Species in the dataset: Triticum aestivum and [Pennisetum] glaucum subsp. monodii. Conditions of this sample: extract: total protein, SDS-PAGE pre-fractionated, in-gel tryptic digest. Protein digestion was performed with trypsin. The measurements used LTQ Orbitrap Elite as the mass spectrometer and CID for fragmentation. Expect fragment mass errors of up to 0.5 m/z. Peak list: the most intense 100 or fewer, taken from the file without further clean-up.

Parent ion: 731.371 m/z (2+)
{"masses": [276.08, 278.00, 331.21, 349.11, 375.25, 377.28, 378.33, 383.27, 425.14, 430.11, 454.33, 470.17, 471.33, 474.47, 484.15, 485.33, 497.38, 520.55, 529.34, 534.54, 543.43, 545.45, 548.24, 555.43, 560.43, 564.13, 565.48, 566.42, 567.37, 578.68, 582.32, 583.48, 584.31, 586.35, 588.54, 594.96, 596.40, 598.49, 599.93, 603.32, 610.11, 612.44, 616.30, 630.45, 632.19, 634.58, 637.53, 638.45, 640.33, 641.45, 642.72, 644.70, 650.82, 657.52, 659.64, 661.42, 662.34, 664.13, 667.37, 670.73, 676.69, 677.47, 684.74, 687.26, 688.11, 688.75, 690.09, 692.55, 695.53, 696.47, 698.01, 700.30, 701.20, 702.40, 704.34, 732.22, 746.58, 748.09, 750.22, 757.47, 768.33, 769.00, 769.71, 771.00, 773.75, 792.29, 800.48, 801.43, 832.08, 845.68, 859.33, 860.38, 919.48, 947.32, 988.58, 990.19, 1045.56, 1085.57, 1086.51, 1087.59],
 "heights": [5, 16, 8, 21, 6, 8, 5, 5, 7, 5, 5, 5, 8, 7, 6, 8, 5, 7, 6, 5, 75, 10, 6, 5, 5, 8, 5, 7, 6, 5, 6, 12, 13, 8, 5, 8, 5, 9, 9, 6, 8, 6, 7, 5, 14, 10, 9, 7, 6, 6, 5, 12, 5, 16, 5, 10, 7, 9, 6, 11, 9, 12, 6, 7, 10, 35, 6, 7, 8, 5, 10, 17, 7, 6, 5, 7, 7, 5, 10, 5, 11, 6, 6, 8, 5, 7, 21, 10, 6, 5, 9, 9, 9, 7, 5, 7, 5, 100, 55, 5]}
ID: GYGVPELNSAVAER
ID confidence: 99%
Runners-up: none
Modified residues: none; Bond coverage: 6 of 13; Observed mass: 1460.727 Da; Order taken from the database: G1-G3, P5-E6, L7-N8, A10-V11, A12-R14
Assigned peaks: 278.00 is b3; 349.11 is a4; 375.25 is y3; 377.28 is b4; 543.43 is y10 2+; 545.45 is y5; 603.32 is b6; 632.19 is y6; 859.33 is y8; 1085.57 is y10; 1086.51 is y10 isotope